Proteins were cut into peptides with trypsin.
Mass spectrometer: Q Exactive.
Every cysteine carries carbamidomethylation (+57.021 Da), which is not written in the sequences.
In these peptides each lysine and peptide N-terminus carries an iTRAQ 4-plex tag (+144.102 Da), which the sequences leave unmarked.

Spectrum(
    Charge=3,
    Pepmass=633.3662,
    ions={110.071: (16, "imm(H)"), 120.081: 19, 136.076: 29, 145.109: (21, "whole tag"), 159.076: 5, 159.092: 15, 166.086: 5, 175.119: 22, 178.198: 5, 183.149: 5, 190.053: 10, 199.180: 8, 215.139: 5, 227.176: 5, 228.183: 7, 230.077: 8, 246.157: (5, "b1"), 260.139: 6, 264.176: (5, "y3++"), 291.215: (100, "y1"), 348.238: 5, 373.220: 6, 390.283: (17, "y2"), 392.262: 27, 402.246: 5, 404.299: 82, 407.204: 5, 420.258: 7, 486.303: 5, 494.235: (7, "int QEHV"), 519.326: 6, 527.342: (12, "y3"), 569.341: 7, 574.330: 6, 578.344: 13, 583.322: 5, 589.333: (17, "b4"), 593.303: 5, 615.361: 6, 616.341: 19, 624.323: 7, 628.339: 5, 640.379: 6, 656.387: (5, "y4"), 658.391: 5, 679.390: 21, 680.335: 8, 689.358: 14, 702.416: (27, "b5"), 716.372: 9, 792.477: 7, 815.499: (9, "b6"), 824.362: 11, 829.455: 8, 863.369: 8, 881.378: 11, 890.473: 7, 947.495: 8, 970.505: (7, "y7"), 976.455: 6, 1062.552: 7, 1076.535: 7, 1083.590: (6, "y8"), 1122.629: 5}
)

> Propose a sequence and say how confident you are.
TLTELILDAQEHVK
Confidence: 99%

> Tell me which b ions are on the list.
b1, b4, b5 and b6.

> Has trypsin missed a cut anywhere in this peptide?
No, none.

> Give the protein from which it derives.
Nucleolar transcription factor 1 (Ubtf, P25976), residues 84 to 97.